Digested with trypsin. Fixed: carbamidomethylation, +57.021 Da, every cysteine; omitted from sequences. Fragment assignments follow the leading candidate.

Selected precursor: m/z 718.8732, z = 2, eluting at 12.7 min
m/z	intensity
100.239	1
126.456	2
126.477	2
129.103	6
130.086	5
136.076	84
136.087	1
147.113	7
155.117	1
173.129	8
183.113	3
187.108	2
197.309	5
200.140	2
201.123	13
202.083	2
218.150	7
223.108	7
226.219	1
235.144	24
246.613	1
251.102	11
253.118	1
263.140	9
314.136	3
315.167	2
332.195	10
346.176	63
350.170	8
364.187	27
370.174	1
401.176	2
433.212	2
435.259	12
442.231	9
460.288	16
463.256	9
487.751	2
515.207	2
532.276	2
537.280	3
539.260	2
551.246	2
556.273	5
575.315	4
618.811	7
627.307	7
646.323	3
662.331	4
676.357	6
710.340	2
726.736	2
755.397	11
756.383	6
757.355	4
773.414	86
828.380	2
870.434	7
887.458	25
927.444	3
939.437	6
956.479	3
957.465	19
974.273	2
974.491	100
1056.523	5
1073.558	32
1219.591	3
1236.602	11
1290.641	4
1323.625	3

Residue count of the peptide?
13 residues in total.

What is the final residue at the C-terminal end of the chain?
Residue: lysine (K).

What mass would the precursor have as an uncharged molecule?
Using (m/z − 1.00728) × 2, the mass is 1435.732 Da.

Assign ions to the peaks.
| m/z | ion |
|---|---|
| 147.11 | y1 |
| 218.15 | y2 |
| 332.20 | y3 |
| 460.29 | y4 |
| 575.32 | y5 |
| 676.36 | y6 |
| 773.41 | y7 |
| 887.46 | y8 |
| 974.49 | y9 |
| 487.75 | y9 2+ |
| 1073.56 | y10 |
| 537.28 | y10 2+ |
| 618.81 | y11 2+ |
| 662.33 | y12 2+ |
| 201.12 | b2 |
| 364.19 | b3 |
| 463.26 | b4 |
| 1219.59 | b11 |
| 1290.64 | b12 |
| 129.10 | y1-H2O |
| 130.09 | y1-NH3 |
| 200.14 | y2-H2O |
| 315.17 | y3-NH3 |
| 755.40 | y7-H2O |
| 756.38 | y7-NH3 |
| 870.43 | y8-NH3 |
| 956.48 | y9-H2O |
| 957.47 | y9-NH3 |
| 1056.52 | y10-NH3 |
| 183.11 | b2-H2O |
| 346.18 | b3-H2O |
| 532.28 | b5-H2O |
| 646.32 | b6-H2O |
| 173.13 | a2 |
| 435.26 | a4 |
| 187.11 | VS internal |
| 202.08 | SN internal |
| 223.11 | SY-CO internal |
| 235.14 | YV-CO internal |
| 251.10 | SY internal |
| 263.14 | YV internal |
| 314.14 | PTD internal |
| 350.17 | SYV internal |
| 442.23 | PTDK internal |
| 556.27 | PTDKN internal |
| 627.31 | PTDKNA internal |
| 136.08 | imm. Y |

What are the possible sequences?
LSYVSNPTDKNAK (prob. 99%)

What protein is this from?
alpha-glucosidase (SMACR_05780, A0A8S8ZEP9), residues 458 to 470.

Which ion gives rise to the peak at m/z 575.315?
Identity of m/z 575.315: y5 - the last 5 residues (DKNAK), charge 1+.